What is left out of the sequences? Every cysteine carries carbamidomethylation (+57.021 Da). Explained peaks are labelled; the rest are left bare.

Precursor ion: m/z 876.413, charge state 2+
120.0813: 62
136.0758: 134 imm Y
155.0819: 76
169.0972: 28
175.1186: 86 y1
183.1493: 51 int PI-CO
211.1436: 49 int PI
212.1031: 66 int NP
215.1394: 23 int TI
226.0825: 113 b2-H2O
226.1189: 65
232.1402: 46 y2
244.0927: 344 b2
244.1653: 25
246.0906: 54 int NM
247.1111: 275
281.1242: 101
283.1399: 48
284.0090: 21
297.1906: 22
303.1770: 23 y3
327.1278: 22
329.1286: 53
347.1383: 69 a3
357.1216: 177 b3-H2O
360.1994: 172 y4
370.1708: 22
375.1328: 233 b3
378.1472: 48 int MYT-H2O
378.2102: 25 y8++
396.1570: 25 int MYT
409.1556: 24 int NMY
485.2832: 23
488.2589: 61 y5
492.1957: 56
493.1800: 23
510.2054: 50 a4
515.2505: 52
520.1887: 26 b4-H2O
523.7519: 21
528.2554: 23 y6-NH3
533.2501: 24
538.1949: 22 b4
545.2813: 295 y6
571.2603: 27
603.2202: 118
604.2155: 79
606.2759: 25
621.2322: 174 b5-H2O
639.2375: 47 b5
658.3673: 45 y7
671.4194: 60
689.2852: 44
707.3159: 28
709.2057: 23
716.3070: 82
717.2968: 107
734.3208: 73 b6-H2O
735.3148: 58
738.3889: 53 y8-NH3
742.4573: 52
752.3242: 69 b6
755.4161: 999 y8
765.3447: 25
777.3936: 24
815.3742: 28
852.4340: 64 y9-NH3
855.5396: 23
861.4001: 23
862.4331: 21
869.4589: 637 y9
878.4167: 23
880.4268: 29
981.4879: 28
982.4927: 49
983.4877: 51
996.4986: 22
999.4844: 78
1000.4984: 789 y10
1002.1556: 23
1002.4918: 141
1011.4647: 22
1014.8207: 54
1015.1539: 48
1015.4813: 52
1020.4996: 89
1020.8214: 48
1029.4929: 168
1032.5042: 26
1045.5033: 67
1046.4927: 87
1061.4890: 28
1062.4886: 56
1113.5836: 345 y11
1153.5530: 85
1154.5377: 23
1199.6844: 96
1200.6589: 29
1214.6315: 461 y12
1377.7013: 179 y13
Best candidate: ENMYTIMNPIGQGAGR
How sure: very high, 99%
Next best: none in contention
Mods: none; Formula: C73H118N22O24S2; Monoisotopic mass: 1750.8131 Da; Matched intensity: 65%; Bond coverage: 14 of 15; Observed mass: 1750.811 Da

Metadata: Sample source (organism): Homo sapiens. Fragmentation method: HCD.